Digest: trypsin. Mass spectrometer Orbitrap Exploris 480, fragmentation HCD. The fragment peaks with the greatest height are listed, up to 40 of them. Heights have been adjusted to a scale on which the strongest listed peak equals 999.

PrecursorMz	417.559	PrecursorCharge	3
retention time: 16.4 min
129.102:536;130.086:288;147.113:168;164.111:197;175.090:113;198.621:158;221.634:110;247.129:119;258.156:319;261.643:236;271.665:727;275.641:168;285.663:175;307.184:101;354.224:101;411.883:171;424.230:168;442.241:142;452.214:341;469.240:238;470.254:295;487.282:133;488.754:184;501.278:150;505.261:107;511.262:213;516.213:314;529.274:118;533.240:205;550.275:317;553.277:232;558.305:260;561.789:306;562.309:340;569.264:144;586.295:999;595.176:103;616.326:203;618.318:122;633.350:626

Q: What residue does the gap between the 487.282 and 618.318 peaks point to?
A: The gap amounts to 131.036; the matching residue is methionine (M) at residue mass 131.040.

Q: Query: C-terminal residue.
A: It is lysine (K).

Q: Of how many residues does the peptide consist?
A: 10 residues long.

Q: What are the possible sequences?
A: KRMAMAMRQK
How sure: 0.99

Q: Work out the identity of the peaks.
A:
633.350 y5
129.102 y1-H2O
562.309 y4
561.789 y9^2
470.254 b4-NH3
130.086 y1-NH3
553.277 y9-NH3^2
616.326 y5-NH3
488.754 b8^2
411.883 p-NH3^3
147.113 y1
487.282 b4
618.318 b5

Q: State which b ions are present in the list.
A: b4, b5 and b8.

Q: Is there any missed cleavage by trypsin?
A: 3, after K1, R2 and R8.

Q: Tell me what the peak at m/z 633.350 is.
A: m/z 633.350 is due to y5, that is, the last 5 residues (AMRQK), charge 1+.

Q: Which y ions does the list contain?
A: y1, y4, y5 and y9.